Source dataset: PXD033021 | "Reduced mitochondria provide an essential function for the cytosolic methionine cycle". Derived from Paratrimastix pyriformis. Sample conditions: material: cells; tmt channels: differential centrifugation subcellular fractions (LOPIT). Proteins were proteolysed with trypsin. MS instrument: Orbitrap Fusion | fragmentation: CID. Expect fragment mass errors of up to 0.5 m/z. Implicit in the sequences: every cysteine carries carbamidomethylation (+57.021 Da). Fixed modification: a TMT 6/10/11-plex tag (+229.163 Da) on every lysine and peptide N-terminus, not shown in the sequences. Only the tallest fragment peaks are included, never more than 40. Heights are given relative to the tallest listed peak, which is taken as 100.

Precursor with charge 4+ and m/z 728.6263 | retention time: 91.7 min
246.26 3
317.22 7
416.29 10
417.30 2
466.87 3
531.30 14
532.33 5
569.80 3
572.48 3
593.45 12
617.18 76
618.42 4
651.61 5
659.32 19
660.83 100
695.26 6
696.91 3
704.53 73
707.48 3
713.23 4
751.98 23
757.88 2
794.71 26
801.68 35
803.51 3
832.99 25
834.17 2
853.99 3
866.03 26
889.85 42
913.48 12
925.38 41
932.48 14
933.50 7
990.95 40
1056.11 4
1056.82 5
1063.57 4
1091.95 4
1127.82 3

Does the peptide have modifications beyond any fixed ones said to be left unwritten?
No, there is none to report.

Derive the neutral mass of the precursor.
2910.476 Da, calculated as (m/z − 1.00728) × 4.

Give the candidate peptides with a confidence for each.
VKADRDESSPYAAMMAAQDVAAR
Confidence: confident
Alternative assignments: none close

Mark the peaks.
246.26 (y(2)) | 317.22 (y(3)) | 416.29 (y(4)) | 417.30 (y(4) M+1) | 466.87 (y(9)++) | 531.30 (y(5)) | 572.48 (b(6)++) | 593.45 (b(12)+++) | 617.18 (b(13)+++) | 659.32 (y(6)) | 660.83 (b(14)+++) | 704.53 (b(15)+++) | 751.98 (b(17)+++) | 794.71 (b(18)+++) | 801.68 (y(8)) | 832.99 (b(19)+++) | 853.99 (b(11)++) | 866.03 (b(20)+++) | 889.85 (b(12)++ or b(21)+++) | 913.48 (b(22)+++) | 925.38 (b(13)++) | 932.48 (y(9)) | 990.95 (b(14)++) | 1056.11 (b(15)++) | 1063.57 (y(10))

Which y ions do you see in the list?
y2, y3, y4, y5, y6, y8, y9 and y10.

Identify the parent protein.
Small subunit ribosomal protein S14e (PAPYR_1246, A0ABQ9YMN4), residues 71 to 93.

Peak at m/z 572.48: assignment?
Peak at m/z 572.48, assigned b(6)++: the first 6 residues (VKADRD), charge 2+.

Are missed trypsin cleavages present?
It contains 2, located after K2 and R5.